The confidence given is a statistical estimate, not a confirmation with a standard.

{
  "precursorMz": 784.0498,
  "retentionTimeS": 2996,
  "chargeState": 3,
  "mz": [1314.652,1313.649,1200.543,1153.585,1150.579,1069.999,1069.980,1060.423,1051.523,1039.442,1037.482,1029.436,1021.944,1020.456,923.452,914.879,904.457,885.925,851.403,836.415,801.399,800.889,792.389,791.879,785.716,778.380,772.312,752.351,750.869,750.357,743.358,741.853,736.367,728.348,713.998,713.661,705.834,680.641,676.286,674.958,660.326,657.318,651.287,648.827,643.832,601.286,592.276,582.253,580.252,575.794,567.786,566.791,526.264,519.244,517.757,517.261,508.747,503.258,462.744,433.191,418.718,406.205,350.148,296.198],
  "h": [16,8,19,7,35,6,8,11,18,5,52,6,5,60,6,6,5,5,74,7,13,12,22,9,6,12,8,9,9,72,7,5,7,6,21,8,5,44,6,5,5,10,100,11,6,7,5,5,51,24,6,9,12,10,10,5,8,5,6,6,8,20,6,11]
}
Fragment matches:
y4	406.205
y5 +C(pam)	580.252
y6 +A	651.287
y7 +V	750.357
y8 +T	851.403
y9 +W	1037.482
y9 2+	519.244
y10 +Y	1200.543
b7	836.415
b7 2+	418.718
b8 +S	923.452
b9 +Q	1051.523
b9 2+	526.264
b10 +V	1150.579
b10 2+	575.794
b11 +Y	1313.649
b11 2+	657.318
b13 2+ +WT	800.889
y9-NH3	1020.456
y12-NH3 2+	705.834
b9-H2O 2+	517.261
b10-H2O 2+	566.791
b12-NH3 2+	741.853
b13-H2O 2+	791.879
prec-NH3 3+	778.380
int(YW)	350.148
Proposed peptide: ILHQTQDSQVYWTVAC(pam)GSSR - 99%
Cleavages seen: 10 of 19
Protein's organism: Homo sapiens
Observed mass: 2349.128 Da
Residues whose order the peaks leave open: I1-D7, G17-R20

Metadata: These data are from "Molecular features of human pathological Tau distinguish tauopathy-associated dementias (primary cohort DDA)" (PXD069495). The analysed material came from Homo sapiens. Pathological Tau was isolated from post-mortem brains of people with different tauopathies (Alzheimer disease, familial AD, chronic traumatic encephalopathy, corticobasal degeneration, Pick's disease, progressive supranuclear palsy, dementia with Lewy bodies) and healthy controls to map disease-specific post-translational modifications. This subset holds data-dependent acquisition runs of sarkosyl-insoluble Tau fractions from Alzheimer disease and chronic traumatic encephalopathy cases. Conditions of this sample: material: cerebral cortex; clinical group: chronic traumatic encephalopathy; extract: sarkosyl-insoluble fraction. Peptides were generated by digestion with trypsin. MS used: timsTOF Pro.